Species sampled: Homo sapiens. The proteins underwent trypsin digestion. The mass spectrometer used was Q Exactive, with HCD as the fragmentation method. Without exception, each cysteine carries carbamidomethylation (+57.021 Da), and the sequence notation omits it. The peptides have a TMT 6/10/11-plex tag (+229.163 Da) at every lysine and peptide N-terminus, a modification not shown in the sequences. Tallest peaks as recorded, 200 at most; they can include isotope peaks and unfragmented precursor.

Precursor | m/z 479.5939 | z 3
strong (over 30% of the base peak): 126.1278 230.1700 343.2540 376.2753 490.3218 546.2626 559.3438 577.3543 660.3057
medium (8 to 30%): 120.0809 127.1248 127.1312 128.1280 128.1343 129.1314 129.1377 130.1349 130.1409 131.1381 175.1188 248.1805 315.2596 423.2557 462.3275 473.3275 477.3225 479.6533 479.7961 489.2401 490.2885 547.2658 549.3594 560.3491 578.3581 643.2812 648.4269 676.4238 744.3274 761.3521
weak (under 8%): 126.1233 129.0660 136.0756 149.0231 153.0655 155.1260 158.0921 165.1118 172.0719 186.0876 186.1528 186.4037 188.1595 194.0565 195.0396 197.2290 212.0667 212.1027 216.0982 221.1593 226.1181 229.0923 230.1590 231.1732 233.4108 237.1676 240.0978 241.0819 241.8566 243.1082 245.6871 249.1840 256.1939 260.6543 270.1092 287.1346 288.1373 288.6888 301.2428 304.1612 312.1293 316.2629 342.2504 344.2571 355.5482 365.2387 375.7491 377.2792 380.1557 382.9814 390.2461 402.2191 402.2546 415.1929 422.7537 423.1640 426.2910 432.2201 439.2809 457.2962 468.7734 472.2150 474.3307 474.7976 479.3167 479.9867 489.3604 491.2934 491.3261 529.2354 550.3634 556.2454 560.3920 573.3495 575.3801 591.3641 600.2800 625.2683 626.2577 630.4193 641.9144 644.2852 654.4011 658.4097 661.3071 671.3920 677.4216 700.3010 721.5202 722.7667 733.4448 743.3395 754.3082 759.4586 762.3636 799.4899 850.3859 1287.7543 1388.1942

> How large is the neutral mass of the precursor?
A neutral mass of 1435.760 Da follows from (m/z − 1.00728) × 3.

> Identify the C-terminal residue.
Arginine (R)

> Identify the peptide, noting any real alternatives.
IFSVTNGGQER
Conf.: confident

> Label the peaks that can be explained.
175.1188 y1, 304.1612 y2, 432.2201 y3, 489.2401 y4, 546.2626 y5, 660.3057 y6, 761.3521 y7, 343.2540 b1, 490.3218 b2, 577.3543 b3, 676.4238 b4, 158.0921 y1-NH3, 287.1346 y2-NH3, 415.1929 y3-NH3, 472.2150 y4-NH3, 529.2354 y5-NH3, 643.2812 y6-NH3, 743.3395 y7-H2O, 744.3274 y7-NH3, 559.3438 b3-H2O, 658.4097 b4-H2O, 759.4586 b5-H2O, 315.2596 a1, 462.3275 a2, 549.3594 a3, 648.4269 a4, 172.0719 int. NG, 186.0876 int. GQ, 216.0982 int. TN, 229.0923 int. NGG, 243.1082 int. GGQ, 120.0809 immonium F, 230.1700 cleaved tag, 126.1233 reporter ion, 126.1278 reporter ion, 127.1248 reporter ion, 127.1312 reporter ion, 128.1280 reporter ion, 128.1343 reporter ion, 129.1314 reporter ion, 129.1377 reporter ion, 130.1349 reporter ion, 130.1409 reporter ion, 131.1381 reporter ion, 231.1732 cleaved tag M+1, 288.1373 y2-NH3 M+1, 316.2629 a1 M+1, 344.2571 b1 M+1, 491.3261 b2 M+1, 547.2658 y5 M+1, 550.3634 a3 M+1, 560.3491 b3-H2O M+1, 578.3581 b3 M+1, 644.2852 y6-NH3 M+1, 661.3071 y6 M+1, 677.4216 b4 M+1

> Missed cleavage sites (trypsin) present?
None present.

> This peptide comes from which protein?
Amine oxidase [flavin-containing] A (MAOA, P21397), residues 207 to 217.

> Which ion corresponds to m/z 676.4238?
Identity of m/z 676.4238: b4 - the first 4 residues (IFSV), charge 1+.